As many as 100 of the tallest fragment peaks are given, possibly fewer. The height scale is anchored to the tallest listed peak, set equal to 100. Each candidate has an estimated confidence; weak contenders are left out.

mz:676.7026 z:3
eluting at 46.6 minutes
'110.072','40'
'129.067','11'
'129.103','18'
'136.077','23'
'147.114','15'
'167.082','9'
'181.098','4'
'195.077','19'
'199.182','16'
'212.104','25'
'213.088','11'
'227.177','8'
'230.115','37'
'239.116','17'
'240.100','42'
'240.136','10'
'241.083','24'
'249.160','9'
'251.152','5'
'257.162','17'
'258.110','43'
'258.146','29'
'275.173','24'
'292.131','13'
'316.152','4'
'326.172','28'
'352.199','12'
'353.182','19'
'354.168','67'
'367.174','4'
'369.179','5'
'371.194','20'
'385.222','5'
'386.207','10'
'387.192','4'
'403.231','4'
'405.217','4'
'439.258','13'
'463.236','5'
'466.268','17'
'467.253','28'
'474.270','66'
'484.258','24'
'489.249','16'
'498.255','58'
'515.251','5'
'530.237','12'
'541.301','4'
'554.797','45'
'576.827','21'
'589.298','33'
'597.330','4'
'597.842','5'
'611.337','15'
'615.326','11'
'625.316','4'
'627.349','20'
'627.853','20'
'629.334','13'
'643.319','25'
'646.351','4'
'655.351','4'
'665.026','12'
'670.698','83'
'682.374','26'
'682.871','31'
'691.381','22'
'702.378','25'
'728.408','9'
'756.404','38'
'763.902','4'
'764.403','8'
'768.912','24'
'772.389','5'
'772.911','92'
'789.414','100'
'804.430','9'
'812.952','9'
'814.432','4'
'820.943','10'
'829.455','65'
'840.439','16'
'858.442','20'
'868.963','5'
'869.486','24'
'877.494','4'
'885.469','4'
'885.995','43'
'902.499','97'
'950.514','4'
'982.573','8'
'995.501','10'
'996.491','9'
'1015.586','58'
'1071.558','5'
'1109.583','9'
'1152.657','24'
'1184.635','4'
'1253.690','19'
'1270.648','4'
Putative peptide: QEILYQTHLISLDAQQK
Confidence: 0.99
Modifications: none
Intensity explained: 79%
What each peak is:
m/z 789.414: y7
m/z 902.499: y8
m/z 772.911: y13²⁺
m/z 670.698: p-H2O³⁺
m/z 354.168: b3-NH3
m/z 474.270: y4
m/z 829.455: y14²⁺
m/z 1015.586: y9
m/z 498.255: b8-H2O²⁺
m/z 554.797: b9-H2O²⁺
m/z 258.110: b2
m/z 885.995: y15²⁺
m/z 240.100: b2-H2O
m/z 110.072: Imm-H
m/z 230.115: a2
m/z 589.298: y5
m/z 682.871: y12-NH3²⁺
m/z 258.146: y2-NH3
m/z 467.253: b4-NH3
m/z 682.374: y12-H2O²⁺
m/z 702.378: y6
m/z 768.912: b13-H2O²⁺
m/z 275.173: y2
m/z 241.083: b2-NH3
m/z 136.077: Imm-Y
m/z 691.381: y12²⁺
m/z 576.827: y10²⁺
m/z 858.442: b7-H2O
m/z 627.853: y11²⁺ isotope
m/z 371.194: b3
m/z 627.349: y11²⁺
m/z 1253.690: y11
m/z 353.182: b3-H2O
m/z 129.103: y1-H2O
m/z 257.162: y2-H2O
m/z 239.116: internal TH
m/z 466.268: b4-H2O
m/z 199.182: internal IL-CO
m/z 147.114: y1
m/z 611.337: b10-H2O²⁺
m/z 292.131: internal YQ
m/z 629.334: b5-H2O
m/z 530.237: internal YQTH
m/z 352.199: internal THL
m/z 386.207: y3-NH3
m/z 995.501: b8-H2O
m/z 820.943: y14-NH3²⁺
m/z 804.430: b14-H2O²⁺
m/z 996.491: b8-NH3
m/z 227.177: internal IL
m/z 764.403: y13-NH3²⁺
m/z 385.222: y3-H2O
m/z 251.152: internal HL
m/z 772.389: y7-NH3
m/z 655.351: b11-NH3²⁺
m/z 367.174: internal QTH
m/z 885.469: y8-NH3
m/z 405.217: internal LYQ
m/z 950.514: y16²⁺
m/z 387.192: internal SLDA
m/z 316.152: internal SLD
m/z 763.902: y13-H2O²⁺
m/z 403.231: y3

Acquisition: Species: Homo sapiens. Enzyme used for proteolysis: trypsin. Frag. method: HCD.